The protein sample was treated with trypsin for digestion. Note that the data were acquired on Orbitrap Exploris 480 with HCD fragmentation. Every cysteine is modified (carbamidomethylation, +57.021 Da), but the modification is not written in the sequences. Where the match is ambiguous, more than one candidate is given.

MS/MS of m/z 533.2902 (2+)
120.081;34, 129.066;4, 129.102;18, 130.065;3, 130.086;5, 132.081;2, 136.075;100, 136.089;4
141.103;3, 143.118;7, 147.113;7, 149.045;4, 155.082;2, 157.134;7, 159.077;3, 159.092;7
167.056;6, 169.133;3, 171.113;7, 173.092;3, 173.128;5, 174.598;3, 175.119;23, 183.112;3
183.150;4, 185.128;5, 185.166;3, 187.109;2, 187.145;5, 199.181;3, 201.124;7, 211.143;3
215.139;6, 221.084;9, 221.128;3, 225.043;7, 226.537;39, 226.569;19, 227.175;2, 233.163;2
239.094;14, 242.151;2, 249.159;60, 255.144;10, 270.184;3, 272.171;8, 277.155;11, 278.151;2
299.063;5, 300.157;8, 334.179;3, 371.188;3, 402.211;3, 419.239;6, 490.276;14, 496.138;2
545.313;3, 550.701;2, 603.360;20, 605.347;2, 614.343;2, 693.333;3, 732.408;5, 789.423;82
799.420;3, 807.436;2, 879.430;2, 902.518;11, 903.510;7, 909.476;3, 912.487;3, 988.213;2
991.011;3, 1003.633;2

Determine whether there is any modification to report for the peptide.
Nope.

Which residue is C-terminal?
Arginine [R].

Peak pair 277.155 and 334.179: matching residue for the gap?
For a gap of 57.024, the match is glycine (G), with residue mass 57.021.

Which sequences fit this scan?
1) YLGELAFPR | secure, 99%

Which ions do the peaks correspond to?
y1 = 175.12, y2 = 272.17, y3 = 419.24, y4 = 490.28, y5 = 603.36, y6 = 732.41, y7 = 789.42, y8 = 902.52, b2 = 277.16, b3 = 334.18, y2-NH3 = 255.14, y3-NH3 = 402.21, a2 = 249.16, int LG-CO = 143.12, int LA-CO = 157.13, int LG = 171.11, int LA = 185.13, int LGE = 300.16, Imm-F = 120.08, Imm-Y = 136.08

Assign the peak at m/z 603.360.
At m/z 603.360: y5, corresponding to the last 5 residues (LAFPR), charge 1+.